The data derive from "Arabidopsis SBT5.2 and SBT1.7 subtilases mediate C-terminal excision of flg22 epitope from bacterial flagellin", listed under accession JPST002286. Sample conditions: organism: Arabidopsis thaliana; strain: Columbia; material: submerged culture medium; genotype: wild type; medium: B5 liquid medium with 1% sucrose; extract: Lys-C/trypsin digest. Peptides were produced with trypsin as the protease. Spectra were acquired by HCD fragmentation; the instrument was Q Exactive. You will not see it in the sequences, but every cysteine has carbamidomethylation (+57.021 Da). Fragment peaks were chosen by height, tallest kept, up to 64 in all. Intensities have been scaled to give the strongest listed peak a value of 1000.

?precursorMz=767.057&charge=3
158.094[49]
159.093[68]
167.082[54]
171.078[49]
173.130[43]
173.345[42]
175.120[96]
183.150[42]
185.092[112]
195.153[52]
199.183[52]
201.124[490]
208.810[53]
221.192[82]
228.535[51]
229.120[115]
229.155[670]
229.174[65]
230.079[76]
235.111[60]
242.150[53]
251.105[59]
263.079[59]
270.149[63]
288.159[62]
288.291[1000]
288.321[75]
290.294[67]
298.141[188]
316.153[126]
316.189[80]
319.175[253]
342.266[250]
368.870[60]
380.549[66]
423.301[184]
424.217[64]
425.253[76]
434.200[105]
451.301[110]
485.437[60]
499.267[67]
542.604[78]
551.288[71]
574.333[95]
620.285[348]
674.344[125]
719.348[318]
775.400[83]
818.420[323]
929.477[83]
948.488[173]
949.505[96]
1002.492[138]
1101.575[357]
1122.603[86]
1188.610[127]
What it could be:
  DISLSYALFTSPSVVVWDGSR (0.99)
Modifications: none | Intensity explained: 39% | Backbone bonds with an ion: 10 of 20 | Observed mass: 2298.149 Da | Order not fixed by the main ion series: D1-I2, L4-T10, P12-V14, G19-S20
Assigned peaks: 175.120 y1, 319.175 y3, 434.200 y4, 620.285 y5, 719.348 y6, 818.420 y7, 1101.575 y10, 551.288 y10^2, 1188.610 y11, 229.120 b2, 316.153 b3, 158.094 y1-NH3, 298.141 b3-H2O, 201.124 a2, 288.159 a3, 159.093 immonium W